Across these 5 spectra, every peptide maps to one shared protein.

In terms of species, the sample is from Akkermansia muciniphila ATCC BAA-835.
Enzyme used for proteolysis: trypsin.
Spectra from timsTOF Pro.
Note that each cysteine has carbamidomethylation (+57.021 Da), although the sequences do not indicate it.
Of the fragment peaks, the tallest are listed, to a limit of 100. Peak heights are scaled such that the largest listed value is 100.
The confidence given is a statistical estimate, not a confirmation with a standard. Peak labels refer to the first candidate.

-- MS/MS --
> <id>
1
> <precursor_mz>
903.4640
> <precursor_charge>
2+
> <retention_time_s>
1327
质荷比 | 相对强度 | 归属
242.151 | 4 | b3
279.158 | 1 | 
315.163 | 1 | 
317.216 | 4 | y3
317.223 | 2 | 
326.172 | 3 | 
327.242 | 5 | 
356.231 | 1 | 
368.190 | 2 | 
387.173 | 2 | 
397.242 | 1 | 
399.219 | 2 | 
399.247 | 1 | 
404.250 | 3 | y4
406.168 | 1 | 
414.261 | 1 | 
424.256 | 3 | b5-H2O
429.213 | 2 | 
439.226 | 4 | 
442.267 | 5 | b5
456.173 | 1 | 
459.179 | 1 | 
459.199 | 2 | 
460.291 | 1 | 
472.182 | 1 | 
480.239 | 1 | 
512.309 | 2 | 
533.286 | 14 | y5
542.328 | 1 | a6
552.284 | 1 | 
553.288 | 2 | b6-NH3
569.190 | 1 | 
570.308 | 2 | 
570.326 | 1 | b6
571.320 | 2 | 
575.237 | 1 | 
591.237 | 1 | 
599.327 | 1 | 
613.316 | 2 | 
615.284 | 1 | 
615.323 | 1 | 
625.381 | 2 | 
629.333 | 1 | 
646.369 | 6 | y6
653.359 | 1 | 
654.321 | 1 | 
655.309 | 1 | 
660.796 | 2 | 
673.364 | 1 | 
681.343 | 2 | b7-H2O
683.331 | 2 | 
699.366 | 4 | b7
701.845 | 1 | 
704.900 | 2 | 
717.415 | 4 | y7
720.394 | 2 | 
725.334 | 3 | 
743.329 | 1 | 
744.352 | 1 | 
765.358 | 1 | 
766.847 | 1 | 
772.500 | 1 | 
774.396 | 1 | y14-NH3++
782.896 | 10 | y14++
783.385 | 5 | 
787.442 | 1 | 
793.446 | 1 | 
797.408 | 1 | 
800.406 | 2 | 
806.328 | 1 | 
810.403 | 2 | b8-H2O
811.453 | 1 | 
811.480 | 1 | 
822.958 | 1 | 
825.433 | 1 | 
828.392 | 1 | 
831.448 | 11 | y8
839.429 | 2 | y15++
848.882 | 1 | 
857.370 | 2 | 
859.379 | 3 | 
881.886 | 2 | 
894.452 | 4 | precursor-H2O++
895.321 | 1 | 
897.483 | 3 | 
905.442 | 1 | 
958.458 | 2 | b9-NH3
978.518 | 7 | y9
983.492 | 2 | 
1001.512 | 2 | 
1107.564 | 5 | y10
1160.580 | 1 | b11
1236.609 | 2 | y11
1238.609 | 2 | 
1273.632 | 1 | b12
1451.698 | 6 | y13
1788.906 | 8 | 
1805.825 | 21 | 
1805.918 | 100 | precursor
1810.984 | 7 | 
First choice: AGLLSQEEFNAIESGLK (99%)

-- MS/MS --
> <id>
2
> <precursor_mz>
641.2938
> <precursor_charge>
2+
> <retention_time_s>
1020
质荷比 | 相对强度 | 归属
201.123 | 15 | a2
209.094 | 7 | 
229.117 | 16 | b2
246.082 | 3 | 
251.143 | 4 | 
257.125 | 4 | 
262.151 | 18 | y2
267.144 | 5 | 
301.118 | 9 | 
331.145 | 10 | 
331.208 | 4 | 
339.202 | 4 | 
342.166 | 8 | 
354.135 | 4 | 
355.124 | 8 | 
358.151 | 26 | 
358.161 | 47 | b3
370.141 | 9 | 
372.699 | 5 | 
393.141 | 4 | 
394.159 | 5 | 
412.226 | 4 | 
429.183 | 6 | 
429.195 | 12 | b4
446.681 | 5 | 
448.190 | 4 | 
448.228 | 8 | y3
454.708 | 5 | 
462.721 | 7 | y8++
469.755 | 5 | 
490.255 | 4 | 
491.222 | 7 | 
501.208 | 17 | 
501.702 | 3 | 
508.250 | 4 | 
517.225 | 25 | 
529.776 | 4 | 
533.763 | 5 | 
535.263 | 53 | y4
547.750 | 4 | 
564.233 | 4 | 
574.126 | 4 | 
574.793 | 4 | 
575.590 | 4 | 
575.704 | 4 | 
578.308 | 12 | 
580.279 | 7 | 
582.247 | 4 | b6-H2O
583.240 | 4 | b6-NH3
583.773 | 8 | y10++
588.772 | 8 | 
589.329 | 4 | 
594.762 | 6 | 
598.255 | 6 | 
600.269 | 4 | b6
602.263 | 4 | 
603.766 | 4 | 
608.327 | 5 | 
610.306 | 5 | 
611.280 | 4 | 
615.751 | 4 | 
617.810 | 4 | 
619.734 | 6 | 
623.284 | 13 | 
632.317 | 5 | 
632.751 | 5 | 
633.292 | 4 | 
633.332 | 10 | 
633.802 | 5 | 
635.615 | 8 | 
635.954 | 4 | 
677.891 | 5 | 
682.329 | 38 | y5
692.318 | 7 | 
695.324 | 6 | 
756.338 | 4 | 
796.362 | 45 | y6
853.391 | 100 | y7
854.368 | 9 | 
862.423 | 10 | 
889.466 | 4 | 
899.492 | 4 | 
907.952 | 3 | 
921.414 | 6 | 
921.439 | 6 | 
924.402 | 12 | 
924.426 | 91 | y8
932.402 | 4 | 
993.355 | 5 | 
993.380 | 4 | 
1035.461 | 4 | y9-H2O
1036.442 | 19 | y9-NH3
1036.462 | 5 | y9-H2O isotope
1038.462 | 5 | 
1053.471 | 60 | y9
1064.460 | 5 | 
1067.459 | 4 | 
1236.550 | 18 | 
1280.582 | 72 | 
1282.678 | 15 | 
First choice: DIEAGNFSWSR (99%)

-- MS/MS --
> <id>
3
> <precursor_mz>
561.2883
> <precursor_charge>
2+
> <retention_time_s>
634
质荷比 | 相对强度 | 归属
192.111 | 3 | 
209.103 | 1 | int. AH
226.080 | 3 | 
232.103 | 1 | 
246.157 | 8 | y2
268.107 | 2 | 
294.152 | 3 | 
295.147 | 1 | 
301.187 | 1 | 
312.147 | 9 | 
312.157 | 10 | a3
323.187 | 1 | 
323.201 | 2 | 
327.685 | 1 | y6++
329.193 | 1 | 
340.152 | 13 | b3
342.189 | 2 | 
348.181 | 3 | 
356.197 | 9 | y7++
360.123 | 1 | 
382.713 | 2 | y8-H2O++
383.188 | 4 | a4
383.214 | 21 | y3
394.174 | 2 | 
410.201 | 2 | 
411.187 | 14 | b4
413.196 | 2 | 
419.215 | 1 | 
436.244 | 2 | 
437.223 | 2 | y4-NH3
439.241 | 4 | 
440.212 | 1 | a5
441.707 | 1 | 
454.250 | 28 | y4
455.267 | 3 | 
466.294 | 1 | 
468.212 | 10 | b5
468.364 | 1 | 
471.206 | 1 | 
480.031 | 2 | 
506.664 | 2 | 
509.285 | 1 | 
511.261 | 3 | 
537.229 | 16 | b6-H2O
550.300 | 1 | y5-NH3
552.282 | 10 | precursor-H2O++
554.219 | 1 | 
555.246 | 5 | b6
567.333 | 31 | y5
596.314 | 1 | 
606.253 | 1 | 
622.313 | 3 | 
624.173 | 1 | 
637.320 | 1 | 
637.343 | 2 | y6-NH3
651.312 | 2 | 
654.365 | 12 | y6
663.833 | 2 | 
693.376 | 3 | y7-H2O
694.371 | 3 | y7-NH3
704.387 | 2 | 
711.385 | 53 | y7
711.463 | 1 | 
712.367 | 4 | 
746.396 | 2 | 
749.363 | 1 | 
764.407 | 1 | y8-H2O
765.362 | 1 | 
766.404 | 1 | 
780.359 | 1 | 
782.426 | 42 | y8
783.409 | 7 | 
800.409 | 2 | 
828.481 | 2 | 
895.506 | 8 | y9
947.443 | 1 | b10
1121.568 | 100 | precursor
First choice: (-17.03)-QDIAGSIAHAR (99%)

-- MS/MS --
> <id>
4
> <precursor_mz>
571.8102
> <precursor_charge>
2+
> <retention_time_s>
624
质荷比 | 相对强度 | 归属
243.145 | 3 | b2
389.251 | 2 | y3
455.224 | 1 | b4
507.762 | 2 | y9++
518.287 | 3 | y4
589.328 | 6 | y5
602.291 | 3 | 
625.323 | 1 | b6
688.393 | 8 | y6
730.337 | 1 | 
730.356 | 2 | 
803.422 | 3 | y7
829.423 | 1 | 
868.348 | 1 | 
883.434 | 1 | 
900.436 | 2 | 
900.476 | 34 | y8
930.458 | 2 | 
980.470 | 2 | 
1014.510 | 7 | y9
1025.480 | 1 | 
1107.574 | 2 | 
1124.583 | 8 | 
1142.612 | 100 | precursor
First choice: KNPDVAELTR (99%)

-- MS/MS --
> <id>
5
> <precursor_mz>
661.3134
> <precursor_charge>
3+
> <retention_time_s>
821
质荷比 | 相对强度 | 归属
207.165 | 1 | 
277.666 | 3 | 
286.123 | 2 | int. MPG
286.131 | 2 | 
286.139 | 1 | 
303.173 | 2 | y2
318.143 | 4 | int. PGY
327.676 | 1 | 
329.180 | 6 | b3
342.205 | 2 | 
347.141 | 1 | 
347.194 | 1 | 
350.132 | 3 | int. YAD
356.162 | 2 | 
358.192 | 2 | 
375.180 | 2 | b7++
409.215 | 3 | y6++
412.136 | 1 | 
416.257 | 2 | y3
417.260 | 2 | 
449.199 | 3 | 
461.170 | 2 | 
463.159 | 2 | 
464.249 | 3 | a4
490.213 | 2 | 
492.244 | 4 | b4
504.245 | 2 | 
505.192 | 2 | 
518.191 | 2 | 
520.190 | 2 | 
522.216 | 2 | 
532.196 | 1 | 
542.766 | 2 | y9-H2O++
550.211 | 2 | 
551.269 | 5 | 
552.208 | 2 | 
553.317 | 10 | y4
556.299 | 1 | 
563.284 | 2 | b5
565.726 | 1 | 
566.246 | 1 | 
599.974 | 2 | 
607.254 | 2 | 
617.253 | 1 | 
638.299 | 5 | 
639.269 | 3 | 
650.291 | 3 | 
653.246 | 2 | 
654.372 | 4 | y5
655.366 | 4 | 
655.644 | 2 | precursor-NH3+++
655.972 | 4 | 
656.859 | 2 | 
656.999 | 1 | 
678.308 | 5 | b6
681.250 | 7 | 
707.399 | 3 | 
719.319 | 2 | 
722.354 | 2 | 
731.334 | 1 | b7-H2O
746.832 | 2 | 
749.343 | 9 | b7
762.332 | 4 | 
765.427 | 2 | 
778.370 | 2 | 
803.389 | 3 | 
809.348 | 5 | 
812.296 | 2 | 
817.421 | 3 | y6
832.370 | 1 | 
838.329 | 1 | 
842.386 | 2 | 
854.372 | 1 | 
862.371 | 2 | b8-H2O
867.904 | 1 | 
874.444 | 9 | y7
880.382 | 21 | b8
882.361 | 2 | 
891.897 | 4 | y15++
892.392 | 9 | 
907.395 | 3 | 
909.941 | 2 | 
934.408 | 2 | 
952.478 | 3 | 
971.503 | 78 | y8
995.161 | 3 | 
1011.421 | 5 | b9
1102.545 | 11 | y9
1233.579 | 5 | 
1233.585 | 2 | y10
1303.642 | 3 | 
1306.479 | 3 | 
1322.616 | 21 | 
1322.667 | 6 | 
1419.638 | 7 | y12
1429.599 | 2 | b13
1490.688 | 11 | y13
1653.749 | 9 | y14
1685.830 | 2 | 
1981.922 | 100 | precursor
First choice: AKEYADAMMPGYTHLQR (99%)

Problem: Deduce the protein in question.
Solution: Argininosuccinate lyase (argH, B2UQD9).

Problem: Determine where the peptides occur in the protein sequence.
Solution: QDIAGSIAHAR (33-43), AGLLSQEEFNAIESGLK (48-64), DIEAGNFSWSR (69-79), AKEYADAMMPGYTHLQR (143-159), KNPDVAELTR (284-293).

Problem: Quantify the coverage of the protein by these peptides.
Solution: The peptides include 66 of the 458 residues of the protein (14%).